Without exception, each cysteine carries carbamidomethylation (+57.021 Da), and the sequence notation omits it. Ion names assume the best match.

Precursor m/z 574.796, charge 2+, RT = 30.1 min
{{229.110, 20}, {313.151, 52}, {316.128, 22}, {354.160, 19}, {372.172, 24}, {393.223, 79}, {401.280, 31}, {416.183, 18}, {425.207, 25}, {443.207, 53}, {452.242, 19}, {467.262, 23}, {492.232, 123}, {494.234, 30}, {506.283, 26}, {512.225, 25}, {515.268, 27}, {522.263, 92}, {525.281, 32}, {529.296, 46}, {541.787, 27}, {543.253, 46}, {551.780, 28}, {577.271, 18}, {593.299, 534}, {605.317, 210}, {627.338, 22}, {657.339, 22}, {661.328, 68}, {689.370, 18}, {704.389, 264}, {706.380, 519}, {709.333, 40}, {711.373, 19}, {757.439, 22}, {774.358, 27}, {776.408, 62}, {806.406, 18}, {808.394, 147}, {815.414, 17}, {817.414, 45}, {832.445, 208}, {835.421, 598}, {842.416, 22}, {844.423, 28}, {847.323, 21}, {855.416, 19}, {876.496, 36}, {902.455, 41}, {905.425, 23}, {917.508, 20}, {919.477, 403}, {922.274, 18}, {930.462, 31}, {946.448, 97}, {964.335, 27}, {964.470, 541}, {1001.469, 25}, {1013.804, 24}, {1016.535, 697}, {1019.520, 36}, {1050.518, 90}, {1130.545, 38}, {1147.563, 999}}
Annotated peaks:
y3 +FAR	393.223
y4 +E	522.263
y5 +A	593.299
y6 +I	706.380
y7 +E	835.421
y8 +E	964.470
b4	443.207
b6 +IA	627.338
y6-NH3	689.370
y7-H2O	817.414
y8-H2O	946.448
b4-H2O	425.207
LEE-H2O internal	354.160
LEE internal	372.172
Candidate peptides:
1. ALEEIAEFAR	secure, 99%
Calculated monoisotopic mass: 1147.5873 Da
Explained intensity: 38%
Backbone bonds with an ion: 6 of 9
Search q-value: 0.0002
Protein: Probable methionine--tRNA ligase, mitochondrial (PDIGIT_LOCUS14817, A0A9W4XZ82)
Position in protein: 520-529
Organism: Periconia digitata
Measured neutral mass: 1147.577 Da
Probable co-eluting peptide: MPSQVLWMR (2+, m/z 574.29): b3 316.128, y3 492.232, b5 543.253, y4 605.317, y5 704.389, y6 832.445, b7 842.416, y7 919.477

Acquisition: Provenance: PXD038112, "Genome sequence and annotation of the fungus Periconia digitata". Taxonomy: Periconia digitata. Sample details: strain: Y3 (CNCM I-4278); material: mycelium. Cleavage enzyme: trypsin. The instrument was timsTOF Pro.